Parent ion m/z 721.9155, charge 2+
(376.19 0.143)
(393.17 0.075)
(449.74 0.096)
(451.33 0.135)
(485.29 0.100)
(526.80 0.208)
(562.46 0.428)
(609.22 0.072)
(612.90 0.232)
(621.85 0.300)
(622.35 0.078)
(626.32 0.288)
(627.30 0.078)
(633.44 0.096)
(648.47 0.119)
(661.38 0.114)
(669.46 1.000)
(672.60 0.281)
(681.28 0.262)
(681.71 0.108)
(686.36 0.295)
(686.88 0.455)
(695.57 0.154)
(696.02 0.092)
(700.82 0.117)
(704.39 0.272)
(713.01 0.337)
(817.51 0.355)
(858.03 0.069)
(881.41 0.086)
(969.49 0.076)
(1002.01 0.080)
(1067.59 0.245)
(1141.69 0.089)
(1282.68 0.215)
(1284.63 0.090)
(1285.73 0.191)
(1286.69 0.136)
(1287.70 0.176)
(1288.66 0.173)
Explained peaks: 376.19 (b1); 562.46 (b2); 609.22 (y5-NH3); 626.32 (y5); 627.30 (y5 M+1); 633.44 (b3); 686.36 (b4-H2O); 704.39 (b4); 713.01 (p-H2O++); 817.51 (b5); 881.41 (y8); 1067.59 (y9)
Best candidate: [TMTpro]-AWAALPPWAR (very high, 99%)
Chemical formula: C64[13C]7H104N16[15N]2O14
Theoretical neutral mass: 1441.8155 Da
Protein's organism: Streptomyces formicae
Measured neutral mass: 1441.816 Da
Stretches of unproven order: P6-R10

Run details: Biological source: Streptomyces formicae. The sample: material: whole-cell biomass; medium: SFM agar; time: 5 days growth. The protease used was trypsin. How were the spectra acquired? On Orbitrap Eclipse, using CID. Fragment tolerance: 0.5 m/z.